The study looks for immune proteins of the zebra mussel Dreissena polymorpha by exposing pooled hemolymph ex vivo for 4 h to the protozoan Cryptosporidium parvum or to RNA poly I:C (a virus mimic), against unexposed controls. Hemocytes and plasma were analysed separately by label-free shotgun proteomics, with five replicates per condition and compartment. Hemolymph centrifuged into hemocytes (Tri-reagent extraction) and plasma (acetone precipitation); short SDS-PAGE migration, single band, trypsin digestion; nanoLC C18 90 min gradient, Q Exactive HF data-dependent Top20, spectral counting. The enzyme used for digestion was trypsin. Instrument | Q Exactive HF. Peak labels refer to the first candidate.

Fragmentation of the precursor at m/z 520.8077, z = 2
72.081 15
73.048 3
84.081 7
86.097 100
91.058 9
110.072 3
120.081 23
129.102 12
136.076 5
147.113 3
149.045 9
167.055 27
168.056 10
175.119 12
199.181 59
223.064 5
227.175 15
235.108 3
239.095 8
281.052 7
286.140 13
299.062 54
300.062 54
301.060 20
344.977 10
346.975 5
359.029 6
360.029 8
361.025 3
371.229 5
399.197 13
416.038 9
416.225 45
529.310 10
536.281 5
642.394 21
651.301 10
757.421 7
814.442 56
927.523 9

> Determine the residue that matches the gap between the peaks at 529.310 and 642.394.
The gap is 113.084, which matches leucine or isoleucine (L/I), residue mass 113.084.

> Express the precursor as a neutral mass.
Neutral mass = 2 × (m/z − 1.00728) = 1039.601 Da.

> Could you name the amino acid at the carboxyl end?
Residue: arginine (R).

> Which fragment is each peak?
m/z 175.119: y1 +R
m/z 416.225: y4 +PGS
m/z 529.310: y5 +I
m/z 642.394: y6 +L
m/z 757.421: y7 +D
m/z 814.442: y8 +G
m/z 927.523: y9 +L
m/z 227.175: b2 +LL
m/z 399.197: y4-NH3
m/z 199.181: a2
m/z 286.140: int LGD
m/z 86.097: imm(L/I)

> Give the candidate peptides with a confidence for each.
LLGDLIPGSR, firm, 99%

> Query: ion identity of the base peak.
What appears at m/z 86.097 is imm(L/I), namely the immonium ion of leucine or isoleucine.